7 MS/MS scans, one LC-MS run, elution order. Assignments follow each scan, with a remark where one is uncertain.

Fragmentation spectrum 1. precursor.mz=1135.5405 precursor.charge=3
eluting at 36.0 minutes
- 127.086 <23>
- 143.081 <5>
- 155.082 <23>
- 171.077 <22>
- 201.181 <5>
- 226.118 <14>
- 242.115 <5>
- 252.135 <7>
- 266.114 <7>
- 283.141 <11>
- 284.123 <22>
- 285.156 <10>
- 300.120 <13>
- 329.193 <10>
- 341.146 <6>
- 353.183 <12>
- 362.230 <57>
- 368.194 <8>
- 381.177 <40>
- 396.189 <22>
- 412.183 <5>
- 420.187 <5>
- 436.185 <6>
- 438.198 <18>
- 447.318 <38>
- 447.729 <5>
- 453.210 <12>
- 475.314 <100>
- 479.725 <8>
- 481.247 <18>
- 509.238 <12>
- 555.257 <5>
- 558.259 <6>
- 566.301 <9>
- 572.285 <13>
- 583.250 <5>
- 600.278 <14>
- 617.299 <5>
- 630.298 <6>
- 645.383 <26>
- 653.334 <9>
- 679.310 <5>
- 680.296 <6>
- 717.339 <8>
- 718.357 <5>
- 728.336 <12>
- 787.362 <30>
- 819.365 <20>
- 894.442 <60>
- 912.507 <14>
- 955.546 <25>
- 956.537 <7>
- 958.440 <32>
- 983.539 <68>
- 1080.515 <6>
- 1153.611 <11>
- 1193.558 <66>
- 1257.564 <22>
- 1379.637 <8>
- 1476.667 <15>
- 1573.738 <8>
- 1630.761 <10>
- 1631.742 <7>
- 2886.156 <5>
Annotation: 329.193: y3+ +GPR, 630.298: y6+ +GPM[Oxidation], 717.339: y7+ +S, 958.440: y10+ +P[Oxidation]GA, 479.725: y10++, 1257.564: y13+ +P[Oxidation]GE, 819.365: y17++, 362.230: b1+ +[iTRAQ8plex]-G, 475.314: b2+ +L, 645.383: b4+ +P[Oxidation]G, 912.507: b7+ +PP[Oxidation]G, 983.539: b8+ +A, 1153.611: b10+ +P[Oxidation]G, 566.301: y6-CH4SO+, 653.334: y7-CH4SO+, 894.442: y10-CH4SO+, 1193.558: y13-CH4SO+, 1476.667: y16-CH4SO+, 787.362: y17-CH4SO++, 447.318: a2+, 955.546: a8+, 242.115: P[Oxidation]GA internal, 252.135: GPP internal, 266.114: PGE-H2O internal, 283.141: GPQ internal, 284.123: PGE internal, 300.120: GEP[Oxidation] internal, 381.177: P[Oxidation]GPP[Oxidation] internal, 396.189: P[Oxidation]GPQ internal, 412.183: P[Oxidation]GAP[Oxidation]G internal, 438.198: P[Oxidation]GPP[Oxidation]G internal, 453.210: P[Oxidation]GPQG internal, 509.238: P[Oxidation]GPP[Oxidation]GA internal, 600.278: P[Oxidation]GPQGF internal
Assignment: [iTRAQ8plex]-GLP[Oxidation]GPP[Oxidation]GAP[Oxidation]GPQGFQGPPGEP[Oxidation]GEP[Oxidation]GASGPM[Oxidation]GPR
Reliability: unlikely
Observed mass: 3403.600 Da

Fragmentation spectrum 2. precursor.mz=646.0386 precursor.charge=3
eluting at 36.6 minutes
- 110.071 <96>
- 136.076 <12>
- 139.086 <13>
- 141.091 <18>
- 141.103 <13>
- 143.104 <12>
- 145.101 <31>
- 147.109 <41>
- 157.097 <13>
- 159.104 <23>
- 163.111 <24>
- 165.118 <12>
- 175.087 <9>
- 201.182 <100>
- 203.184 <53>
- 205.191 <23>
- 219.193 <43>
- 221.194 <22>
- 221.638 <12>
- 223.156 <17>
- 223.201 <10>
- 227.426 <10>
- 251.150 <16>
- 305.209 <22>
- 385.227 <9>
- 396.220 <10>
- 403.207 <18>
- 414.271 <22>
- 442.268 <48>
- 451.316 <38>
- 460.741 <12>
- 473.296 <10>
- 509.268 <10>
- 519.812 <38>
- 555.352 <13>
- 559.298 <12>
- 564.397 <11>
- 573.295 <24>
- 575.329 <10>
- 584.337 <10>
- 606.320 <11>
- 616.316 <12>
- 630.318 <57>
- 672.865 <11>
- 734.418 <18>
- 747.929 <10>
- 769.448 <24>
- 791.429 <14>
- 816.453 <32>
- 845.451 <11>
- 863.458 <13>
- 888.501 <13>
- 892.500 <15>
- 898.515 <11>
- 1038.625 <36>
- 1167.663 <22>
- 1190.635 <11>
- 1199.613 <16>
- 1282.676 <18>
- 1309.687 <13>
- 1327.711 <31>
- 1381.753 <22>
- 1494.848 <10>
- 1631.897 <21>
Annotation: 451.316: y1+ +K[iTRAQ8plex], 564.397: y2+ +I, 1167.663: y7+, 584.337: y7++, 1282.676: y8+ +D, 1381.753: y9+ +V, 1494.848: y10+ +L, 747.929: y10++, 442.268: b1+ +[iTRAQ8plex]-H, 221.638: b1++, 555.352: b2+ +L, 769.448: b4+ +VD, 385.227: b4++, 460.741: b5++ +E[Cation:Na], 509.268: b6++ +P, 573.295: b7++ +Q, 630.318: b8++ +N, 575.329: y7-H2O++, 414.271: a1+, 110.071: imm. H, 305.209: tag ion
Assignment: [iTRAQ8plex]-HLVDEPQNLIK[iTRAQ8plex], carrying a sodium ion in place of a proton (+21.982 Da) at an undetermined site
Reliability: probable
Observed mass: 1935.094 Da

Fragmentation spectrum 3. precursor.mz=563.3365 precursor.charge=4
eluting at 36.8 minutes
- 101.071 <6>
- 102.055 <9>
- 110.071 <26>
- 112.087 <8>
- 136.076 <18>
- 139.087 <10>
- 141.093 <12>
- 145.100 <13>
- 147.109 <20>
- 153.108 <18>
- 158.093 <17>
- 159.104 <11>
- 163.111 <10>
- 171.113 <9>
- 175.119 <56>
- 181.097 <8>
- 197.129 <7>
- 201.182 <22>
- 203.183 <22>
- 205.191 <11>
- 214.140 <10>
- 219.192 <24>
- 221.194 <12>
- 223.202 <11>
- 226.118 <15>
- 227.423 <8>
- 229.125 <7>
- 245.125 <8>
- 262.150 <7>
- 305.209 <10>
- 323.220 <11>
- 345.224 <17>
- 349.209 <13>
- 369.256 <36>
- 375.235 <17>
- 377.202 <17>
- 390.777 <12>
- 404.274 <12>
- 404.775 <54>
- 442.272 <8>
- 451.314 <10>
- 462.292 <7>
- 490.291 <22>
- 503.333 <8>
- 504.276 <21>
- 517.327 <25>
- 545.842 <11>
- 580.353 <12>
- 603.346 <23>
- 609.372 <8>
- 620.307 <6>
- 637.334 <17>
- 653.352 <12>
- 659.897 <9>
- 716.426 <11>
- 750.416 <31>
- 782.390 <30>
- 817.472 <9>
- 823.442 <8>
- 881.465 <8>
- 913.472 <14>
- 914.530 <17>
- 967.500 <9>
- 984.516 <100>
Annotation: 175.119: y1+ +R, 262.150: y2+ +S, 375.235: y3+ +I, 504.276: y4+ +E, 603.346: y5+ +V, 716.426: y6+ +L, 817.472: y7+ +T, 914.530: y8+ +P, 369.256: b1++ +[iTRAQ8plex]-K[iTRAQ8plex], 404.775: b2++ +A, 158.093: y1-NH3+, 245.125: y2-NH3+, 609.372: b6-H2O++, 659.897: b7-H2O++, 101.071: imm. Q, 102.055: imm. E, 112.087: imm. R-NH3, 305.209: tag ion
Assignment: [iTRAQ8plex]-K[iTRAQ8plex]AP[Oxidation]QVSTPTLVEISR
Reliability: unlikely
Close rivals: [iTRAQ8plex]-K[iTRAQ8plex]APQVSTP[Oxidation]TLVEISR, unlikely
The doubt is over which residue is modified.
Observed mass: 2249.317 Da

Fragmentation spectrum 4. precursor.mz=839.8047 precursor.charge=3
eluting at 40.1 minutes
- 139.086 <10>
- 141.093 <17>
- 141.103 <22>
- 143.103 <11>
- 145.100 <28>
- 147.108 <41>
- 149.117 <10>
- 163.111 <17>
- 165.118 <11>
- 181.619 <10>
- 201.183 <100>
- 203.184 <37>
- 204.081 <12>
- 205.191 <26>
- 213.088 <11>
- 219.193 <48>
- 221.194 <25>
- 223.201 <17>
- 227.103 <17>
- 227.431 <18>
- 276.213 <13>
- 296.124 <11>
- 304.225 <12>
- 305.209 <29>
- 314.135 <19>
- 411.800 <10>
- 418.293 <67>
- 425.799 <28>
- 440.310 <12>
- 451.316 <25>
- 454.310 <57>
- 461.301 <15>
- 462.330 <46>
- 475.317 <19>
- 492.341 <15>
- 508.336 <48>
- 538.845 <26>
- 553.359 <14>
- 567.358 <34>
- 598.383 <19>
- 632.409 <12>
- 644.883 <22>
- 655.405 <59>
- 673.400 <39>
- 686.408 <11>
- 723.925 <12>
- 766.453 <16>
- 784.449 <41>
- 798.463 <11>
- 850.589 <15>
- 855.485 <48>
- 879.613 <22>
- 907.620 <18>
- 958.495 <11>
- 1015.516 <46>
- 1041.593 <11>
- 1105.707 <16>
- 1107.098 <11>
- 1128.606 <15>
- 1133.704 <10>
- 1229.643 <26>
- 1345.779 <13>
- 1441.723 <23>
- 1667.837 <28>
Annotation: 451.316: y1+ +K[iTRAQ8plex], 598.383: y2+ +F, 784.449: y3+ +E[Carbamidomethyl], 855.485: y4+ +A, 1015.516: y5+ +C[Carbamidomethyl], 1128.606: y6+ +L, 1229.643: y7+ +T, 1441.723: y9+ +PD, 1667.837: y11+ +PE, 418.293: b1+ +[iTRAQ8plex]-L, 850.589: b2+ +K[iTRAQ8plex], 425.799: b2++, 538.845: b4++ +PE, 644.883: b6++ +PD, 686.408: b7-H2O++, 296.124: PDT-H2O internal, 314.135: PDT internal, 305.209: tag ion
Assignment: [iTRAQ8plex]-LK[iTRAQ8plex]PEPDTLC[Carbamidomethyl]AE[Carbamidomethyl]FK[iTRAQ8plex]
Reliability: likely
Observed mass: 2516.392 Da

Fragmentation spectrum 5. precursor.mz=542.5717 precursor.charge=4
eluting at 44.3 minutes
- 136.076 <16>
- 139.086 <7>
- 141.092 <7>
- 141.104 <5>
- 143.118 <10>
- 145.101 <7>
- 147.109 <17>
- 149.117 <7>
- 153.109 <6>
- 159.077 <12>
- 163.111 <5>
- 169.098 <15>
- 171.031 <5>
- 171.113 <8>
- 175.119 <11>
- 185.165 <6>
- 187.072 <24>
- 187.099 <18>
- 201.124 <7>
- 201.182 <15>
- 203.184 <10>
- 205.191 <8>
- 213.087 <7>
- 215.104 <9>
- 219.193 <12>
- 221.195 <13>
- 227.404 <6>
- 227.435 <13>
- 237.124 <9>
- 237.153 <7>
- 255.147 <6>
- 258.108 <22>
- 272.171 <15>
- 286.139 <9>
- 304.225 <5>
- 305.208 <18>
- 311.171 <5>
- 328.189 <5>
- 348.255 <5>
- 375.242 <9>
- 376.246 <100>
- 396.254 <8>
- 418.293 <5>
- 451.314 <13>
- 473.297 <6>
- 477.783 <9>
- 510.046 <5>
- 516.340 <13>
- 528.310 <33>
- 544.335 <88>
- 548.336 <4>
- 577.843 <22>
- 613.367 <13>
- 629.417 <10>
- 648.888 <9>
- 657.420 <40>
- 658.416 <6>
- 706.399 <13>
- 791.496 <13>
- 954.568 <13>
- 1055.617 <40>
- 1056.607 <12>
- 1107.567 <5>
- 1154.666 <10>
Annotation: 175.119: y1+ +R, 272.171: y2+ +P, 791.496: y4+ +SK[iTRAQ8plex], 396.254: y4++, 954.568: y5+ +Y, 477.783: y5++, 1055.617: y6+ +T, 528.310: y6++, 1154.666: y7+ +V, 577.843: y7++, 613.367: y8++ +A, 648.888: y9++ +A, 706.399: y10++ +N[Deamidated], 376.246: b1+ +[iTRAQ8plex]-A, 473.297: b2+ +P, 544.335: b3+ +A, 657.420: b4+ +L, 255.147: y2-NH3+, 348.255: a1+, 516.340: a3+, 143.118: AV-CO internal, 159.077: N[Deamidated]A-CO internal, 169.098: PA internal, 171.113: AV internal, 187.072: N[Deamidated]A internal, 201.124: VT internal, 215.104: VN[Deamidated] internal, 258.108: N[Deamidated]AA internal, 286.139: VN[Deamidated]A internal, 136.076: imm. Y
Assignment: [iTRAQ8plex]-APALVN[Deamidated]AAVTYSK[iTRAQ8plex]PR
Reliability: probable
Theoretical neutral mass: 2166.2622 Da; Observed mass: 2166.258 Da; Order not shown by the fragments: S12-K13

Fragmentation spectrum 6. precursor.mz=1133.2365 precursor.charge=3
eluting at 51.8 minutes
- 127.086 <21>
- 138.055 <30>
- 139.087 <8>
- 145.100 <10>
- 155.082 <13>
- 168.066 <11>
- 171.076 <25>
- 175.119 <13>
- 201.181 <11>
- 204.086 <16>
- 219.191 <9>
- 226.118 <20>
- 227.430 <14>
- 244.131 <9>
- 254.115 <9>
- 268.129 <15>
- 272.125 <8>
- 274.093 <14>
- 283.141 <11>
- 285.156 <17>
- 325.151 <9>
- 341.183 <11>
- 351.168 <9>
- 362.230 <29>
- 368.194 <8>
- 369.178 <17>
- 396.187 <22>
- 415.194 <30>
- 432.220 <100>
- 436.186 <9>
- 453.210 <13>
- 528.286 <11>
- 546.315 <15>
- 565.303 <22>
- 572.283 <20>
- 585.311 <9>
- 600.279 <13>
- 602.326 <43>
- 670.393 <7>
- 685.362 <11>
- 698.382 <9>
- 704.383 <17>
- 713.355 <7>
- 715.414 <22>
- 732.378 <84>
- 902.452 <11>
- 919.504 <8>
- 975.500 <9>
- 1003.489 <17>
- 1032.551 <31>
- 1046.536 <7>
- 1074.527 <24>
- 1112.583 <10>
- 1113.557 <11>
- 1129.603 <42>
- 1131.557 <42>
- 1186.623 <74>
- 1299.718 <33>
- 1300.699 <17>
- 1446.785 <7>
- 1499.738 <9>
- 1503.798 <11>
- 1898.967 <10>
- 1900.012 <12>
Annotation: 175.119: y1+ +R, 432.220: y4+ +P[Oxidation]GS, 602.326: y6+ +GL, 715.414: y7+ +L, 919.504: y9+ +GF, 1032.551: y10+ +P[Oxidation], 1129.603: y11+ +P, 565.303: y11++, 1186.623: y12+ +G, 1299.718: y13+ +L, 1446.785: y14+ +F, 1503.798: y15+ +G, 1898.967: y19+, 362.230: b1+ +[iTRAQ8plex]-G, 546.315: b3+ +PS, 732.378: b5+ +GE, 902.452: b7+ +P[Oxidation]G, 1003.489: b8+ +T, 1074.527: b9+ +A, 1131.557: b10+ +G, 1499.738: b14+, 415.194: y4-NH3+, 528.286: y5-NH3+, 698.382: y7-NH3+, 1112.583: y11-NH3+, 585.311: y12-NH3++, 1113.557: b10-H2O+, 975.500: a8+, 1046.536: a9+, 127.086: GP-CO internal, 155.082: GP internal, 171.076: P[Oxidation]G internal, 226.118: PQ internal, 254.115: P[Oxidation]GT-H2O internal, 268.129: GPP[Oxidation] internal, 272.125: P[Oxidation]GT internal, 283.141: GPQ internal, 325.151: GPP[Oxidation]G internal, 341.183: GLP[Oxidation]G internal, 369.178: PP[Oxidation]GT internal, 396.187: P[Oxidation]GPQ internal, 453.210: P[Oxidation]GPQG internal, 600.279: P[Oxidation]GPQGF internal
Assignment: [iTRAQ8plex]-GPSGEP[Oxidation]GTAGPP[Oxidation]GTP[Oxidation]GPQGFLGPP[Oxidation]GFLGLP[Oxidation]GSR
Reliability: likely
Observed mass: 3396.688 Da

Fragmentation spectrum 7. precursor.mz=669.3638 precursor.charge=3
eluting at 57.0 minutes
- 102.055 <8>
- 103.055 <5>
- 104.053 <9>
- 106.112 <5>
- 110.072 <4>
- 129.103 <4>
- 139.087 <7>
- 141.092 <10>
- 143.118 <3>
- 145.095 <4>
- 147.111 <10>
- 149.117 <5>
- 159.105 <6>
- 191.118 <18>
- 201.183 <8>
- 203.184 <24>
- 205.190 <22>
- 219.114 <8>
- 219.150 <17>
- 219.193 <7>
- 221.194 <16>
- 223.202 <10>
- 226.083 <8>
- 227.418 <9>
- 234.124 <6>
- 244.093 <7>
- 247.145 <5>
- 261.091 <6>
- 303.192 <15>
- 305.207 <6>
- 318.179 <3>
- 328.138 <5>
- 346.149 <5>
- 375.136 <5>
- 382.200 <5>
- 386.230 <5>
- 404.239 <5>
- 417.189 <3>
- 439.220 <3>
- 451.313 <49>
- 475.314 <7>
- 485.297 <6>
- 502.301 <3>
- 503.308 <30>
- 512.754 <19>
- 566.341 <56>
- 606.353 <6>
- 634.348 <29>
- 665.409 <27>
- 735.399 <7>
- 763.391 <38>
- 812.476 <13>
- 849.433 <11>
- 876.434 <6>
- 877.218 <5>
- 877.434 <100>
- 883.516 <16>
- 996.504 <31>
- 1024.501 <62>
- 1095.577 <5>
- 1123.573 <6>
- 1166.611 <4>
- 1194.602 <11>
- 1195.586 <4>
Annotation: 451.313: y1+ +K[iTRAQ8plex], 566.341: y2+ +D, 665.409: y3+ +V, 812.476: y4+ +F, 883.516: y5+ +A, 634.348: b3+ +[iTRAQ8plex]-T[Dehydrated]VM[Oxidation], 763.391: b4+ +E, 877.434: b5+ +N, 1024.501: b6+ +F, 1123.573: b7+ +V, 1194.602: b8+ +A, 606.353: a3+, 735.399: a4+, 849.433: a5+, 996.504: a6+, 1095.577: a7+, 1166.611: a8+, 219.150: FV-CO internal, 226.083: EN-H2O internal, 244.093: EN internal, 247.145: FV internal, 318.179: FVA internal, 102.055: imm. E, 104.053: imm. M
Assignment: [iTRAQ8plex]-T[Dehydrated]VM[Oxidation]ENFVAFVDK[iTRAQ8plex]
Reliability: probable
Theoretical neutral mass: 2005.0804 Da; Observed mass: 2005.070 Da; Order not shown by the fragments: T1-M3

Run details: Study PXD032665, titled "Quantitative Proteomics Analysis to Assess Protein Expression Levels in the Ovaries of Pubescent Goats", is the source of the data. Sample: Capra hircus. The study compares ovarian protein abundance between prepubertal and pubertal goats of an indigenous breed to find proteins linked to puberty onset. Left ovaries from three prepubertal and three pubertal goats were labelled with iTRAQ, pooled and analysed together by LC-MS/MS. Recorded for this sample: strain: Anhui white goat; material: ovary; itraq mix: prepubertal and pubertal ovaries. The proteins underwent trypsin digestion. The instrument was Q Exactive HF.